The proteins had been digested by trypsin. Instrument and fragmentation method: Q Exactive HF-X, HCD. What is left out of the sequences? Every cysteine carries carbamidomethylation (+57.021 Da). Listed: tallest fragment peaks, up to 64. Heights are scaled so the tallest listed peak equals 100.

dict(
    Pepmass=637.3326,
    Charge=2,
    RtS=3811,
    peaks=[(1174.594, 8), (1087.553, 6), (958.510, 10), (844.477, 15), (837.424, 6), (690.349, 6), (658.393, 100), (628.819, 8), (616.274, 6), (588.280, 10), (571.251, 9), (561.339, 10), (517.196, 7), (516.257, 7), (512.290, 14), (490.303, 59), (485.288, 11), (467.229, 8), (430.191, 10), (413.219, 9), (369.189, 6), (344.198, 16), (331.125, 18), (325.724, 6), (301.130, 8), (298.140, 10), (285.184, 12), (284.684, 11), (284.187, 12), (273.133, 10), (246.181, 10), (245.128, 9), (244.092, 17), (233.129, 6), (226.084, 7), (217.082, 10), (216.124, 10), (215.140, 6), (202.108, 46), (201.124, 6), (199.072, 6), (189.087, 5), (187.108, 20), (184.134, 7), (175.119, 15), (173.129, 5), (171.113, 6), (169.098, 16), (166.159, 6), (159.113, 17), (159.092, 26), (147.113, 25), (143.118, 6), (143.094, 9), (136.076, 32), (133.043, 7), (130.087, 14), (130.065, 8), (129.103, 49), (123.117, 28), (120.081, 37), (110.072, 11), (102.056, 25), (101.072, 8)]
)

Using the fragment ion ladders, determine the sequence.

The neutral mass is 1272.651 Da for the 2+ precursor at m/z 637.3326.

Start at 19.018 (water plus a proton) and follow the y series from the C-terminus:
y1 147.113: +128.095 = K
y2 246.181: +99.068 = V
y4 490.303: +244.122 = a gap (could be F + P, or L/I + M, in either order)
y5 561.339: +71.036 = A
y6 658.393: +97.054 = P
y7 844.477: +186.084 = W
y8 958.510: +114.033 = N
y9 1087.553: +129.043 = E
y10 1174.594: +87.041 = S
Between the last y ion and the whole peptide (MH+): 99.06 = V

b series from the N-terminal end, starting value H+ (1.007):
b2 187.108: +186.101 = a gap (could be S + V, in either order)
b4 430.191: +243.083 = a gap (could be D + Q, or E + N, or G + W, in either order)
b5 616.274: +186.083 = W

Combined: VSENWPA<244.122>VK. These steps give only the mass of each gap.

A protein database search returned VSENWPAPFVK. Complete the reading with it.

PF weighs 244.121, for the gap of 244.122.
Total: 1272.650 Da calculated, 1272.651 Da from the precursor.

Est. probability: 99%
Identified fragments:
- 102.056: imm(E)
- 120.081: imm(F)
- 129.103: y1-H2O
- 130.087: y1-NH3
- 147.113: y1
- 159.092: imm(W)
- 159.113: a2
- 169.098: b2-H2O
- 187.108: b2
- 189.087: int. SE-CO
- 199.072: int. SE-H2O
- 217.082: int. SE
- 226.084: int. EN-H2O
- 244.092: int. EN
- 245.128: int. PF
- 246.181: y2
- 273.133: int. NW-CO
- 298.140: b3-H2O
- 301.130: int. NW
- 331.125: int. SEN
- 344.198: int. PFV
- 413.219: int. PAPF
- 430.191: b4
- 490.303: y4
- 512.290: int. PAPFV
- 561.339: y5
- 588.280: a5
- 616.274: b5
- 628.819: precursor-NH3++
- 658.393: y6
- 844.477: y7
- 958.510: y8
- 1087.553: y9
- 1174.594: y10